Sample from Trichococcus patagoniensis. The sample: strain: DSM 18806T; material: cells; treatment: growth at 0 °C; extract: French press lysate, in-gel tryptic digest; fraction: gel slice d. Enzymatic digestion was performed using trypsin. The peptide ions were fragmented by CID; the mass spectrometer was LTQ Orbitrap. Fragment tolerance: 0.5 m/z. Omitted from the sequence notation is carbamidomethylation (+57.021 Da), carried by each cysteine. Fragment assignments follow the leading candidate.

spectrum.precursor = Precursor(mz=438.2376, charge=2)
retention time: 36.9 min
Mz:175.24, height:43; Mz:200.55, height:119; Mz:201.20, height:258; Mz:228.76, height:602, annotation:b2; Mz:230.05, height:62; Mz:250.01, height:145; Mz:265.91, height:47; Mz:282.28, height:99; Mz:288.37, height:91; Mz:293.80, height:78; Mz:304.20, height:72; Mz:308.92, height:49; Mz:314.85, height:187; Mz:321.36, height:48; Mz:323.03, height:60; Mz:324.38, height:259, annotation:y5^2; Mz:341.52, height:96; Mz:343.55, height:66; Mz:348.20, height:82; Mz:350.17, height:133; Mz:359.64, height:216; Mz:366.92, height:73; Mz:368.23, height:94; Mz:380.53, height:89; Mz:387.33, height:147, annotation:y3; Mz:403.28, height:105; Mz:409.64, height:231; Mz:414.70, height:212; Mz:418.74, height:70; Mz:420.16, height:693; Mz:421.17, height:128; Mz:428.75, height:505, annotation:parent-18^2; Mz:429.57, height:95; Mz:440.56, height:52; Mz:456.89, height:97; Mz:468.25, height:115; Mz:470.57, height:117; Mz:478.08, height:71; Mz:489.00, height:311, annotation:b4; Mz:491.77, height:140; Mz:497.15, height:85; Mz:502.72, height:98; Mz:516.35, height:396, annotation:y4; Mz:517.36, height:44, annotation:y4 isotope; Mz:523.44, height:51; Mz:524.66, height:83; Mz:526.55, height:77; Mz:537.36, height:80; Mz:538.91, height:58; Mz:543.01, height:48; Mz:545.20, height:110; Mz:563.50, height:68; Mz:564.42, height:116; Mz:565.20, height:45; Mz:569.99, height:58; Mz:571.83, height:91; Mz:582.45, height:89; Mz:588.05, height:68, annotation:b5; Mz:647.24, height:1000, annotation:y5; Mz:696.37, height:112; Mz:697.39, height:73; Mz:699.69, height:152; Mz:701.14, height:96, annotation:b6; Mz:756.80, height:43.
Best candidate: DLMEVLR
ID confidence: 99%
Chemical formula: C37H66N10O12S | Calculated monoisotopic mass: 874.4582 Da | Share of listed intensity explained: 37% | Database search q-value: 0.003 | Source protein: NADP-dependent 3-hydroxy acid dehydrogenase YdfG (C8U37_11238, A0A2T5IIW0) | Location: 163-169 | Neutral mass: 874.461 Da | Stretches of unproven order: D1-L2